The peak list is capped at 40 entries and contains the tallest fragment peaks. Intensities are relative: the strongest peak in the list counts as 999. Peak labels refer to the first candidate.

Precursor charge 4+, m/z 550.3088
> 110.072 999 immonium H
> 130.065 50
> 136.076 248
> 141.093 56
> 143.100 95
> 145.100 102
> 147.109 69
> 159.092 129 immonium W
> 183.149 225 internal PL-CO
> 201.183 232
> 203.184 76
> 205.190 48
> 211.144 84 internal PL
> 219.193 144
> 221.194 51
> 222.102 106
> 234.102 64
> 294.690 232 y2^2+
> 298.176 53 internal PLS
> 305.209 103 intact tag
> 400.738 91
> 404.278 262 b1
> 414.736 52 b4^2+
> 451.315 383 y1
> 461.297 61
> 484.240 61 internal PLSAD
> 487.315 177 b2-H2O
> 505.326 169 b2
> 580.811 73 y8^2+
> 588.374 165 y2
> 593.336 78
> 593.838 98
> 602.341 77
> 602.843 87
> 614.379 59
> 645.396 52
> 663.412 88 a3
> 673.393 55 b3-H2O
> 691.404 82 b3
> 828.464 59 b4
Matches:
* (itraq8)-VTWHPLSADEGLHK(itraq8): 99%
Mods: an iTRAQ 8-plex tag on the N-terminus and an iTRAQ 8-plex tag on K14
Molecular formula: C86[13C]14H156N26[15N]2O27
Calculated mass: 2197.2105 Da
Precursor mass error: -2.0 ppm
Explained intensity: 64%
Backbone bonds with an ion: 7 of 13
From protein: Collagen alpha-1(XIV) chain (COL14A1, Q05707)
Organism: Homo sapiens
Measured neutral mass: 2197.206 Da
Order not fixed by the main ion series: P5-L6, S7-L12

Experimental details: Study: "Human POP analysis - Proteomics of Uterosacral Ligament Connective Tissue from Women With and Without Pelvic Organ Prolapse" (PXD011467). The sample was taken from Homo sapiens. Sample details: material: uterosacral ligament connective tissue. Cleavage enzyme: trypsin. Data were collected on Q Exactive.